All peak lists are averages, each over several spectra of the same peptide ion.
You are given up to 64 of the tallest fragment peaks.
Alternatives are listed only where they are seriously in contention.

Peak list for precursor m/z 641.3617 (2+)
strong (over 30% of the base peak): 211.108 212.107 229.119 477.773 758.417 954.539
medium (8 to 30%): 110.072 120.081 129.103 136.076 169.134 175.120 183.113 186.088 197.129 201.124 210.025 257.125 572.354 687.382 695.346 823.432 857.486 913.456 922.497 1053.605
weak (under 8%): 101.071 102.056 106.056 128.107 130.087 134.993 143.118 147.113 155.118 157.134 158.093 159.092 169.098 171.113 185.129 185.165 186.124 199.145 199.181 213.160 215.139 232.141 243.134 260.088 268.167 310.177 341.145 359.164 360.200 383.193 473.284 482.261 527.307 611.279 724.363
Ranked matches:
1. (+42.01)-SVVPVADVLQGR | 99%
Modifications: acetylation on the N-terminus; Backbone bonds with an ion: 10 of 11; Protein's organism: Escherichia coli
Explained peaks: 101.07 -> imm(Q), 102.06 -> a1, 143.12 -> internal VA-CO, 158.09 -> y1-NH3, 169.13 -> internal VP-CO, 171.11 -> internal VA, 175.12 -> y1, 185.17 -> internal VL-CO, 186.09 -> internal QG, 197.13 -> internal VP, 199.15 -> internal VV, 201.12 -> a2, 211.11 -> b2-H2O, 213.16 -> internal VL, 229.12 -> b2, 232.14 -> y2, 268.17 -> internal PVA, 310.18 -> b3-H2O, 360.20 -> y3, 383.19 -> internal PVAD, 473.28 -> y4, 477.77 -> y9^2+, 482.26 -> internal PVADV, 527.31 -> y10^2+, 572.35 -> y5, 687.38 -> y6, 758.42 -> y7, 857.49 -> y8, 954.54 -> y9, 1053.61 -> y10

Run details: Organism of origin: Escherichia coli. The fragmentation method was HCD.